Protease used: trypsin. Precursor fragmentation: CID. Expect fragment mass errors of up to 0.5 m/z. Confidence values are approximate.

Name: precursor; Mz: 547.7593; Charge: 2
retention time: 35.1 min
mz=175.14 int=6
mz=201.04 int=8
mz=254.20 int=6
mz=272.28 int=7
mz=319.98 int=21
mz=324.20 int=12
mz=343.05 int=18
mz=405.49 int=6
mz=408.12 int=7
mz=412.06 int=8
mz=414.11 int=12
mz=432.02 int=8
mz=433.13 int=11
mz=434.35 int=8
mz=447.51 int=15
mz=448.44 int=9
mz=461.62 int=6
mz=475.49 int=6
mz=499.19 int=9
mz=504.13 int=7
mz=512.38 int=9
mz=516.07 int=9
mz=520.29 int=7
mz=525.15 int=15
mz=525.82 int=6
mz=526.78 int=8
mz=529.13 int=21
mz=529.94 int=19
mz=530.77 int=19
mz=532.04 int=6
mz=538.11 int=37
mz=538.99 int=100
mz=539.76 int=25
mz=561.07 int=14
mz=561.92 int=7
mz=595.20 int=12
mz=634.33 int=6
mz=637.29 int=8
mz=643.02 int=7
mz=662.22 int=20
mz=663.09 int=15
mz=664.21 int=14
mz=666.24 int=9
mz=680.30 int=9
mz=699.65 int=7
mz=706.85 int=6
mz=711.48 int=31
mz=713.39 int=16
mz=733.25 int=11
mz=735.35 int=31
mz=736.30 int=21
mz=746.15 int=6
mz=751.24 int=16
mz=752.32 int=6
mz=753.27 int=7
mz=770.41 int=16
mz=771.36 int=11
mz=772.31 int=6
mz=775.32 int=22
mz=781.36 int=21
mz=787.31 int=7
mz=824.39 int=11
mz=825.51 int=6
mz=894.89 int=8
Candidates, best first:
1. DGFLTEEQR - 99%
Mods: none
Molecular formula: C46H71N13O18
Theoretical neutral mass: 1093.5040 Da
Precursor mass error: +0.0 ppm
Bond coverage: 6 of 8
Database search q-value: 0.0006
Stretches of unproven order: D1-G2, E7-Q8
Ion assignments:
175.14: y1
432.02: y3
561.07: y4
662.22: y5
775.32: y6
461.62: y7^2+
319.98: b3
433.13: b4
414.11: y3-H2O
516.07: b5-H2O
538.99: precursor-H2O^2+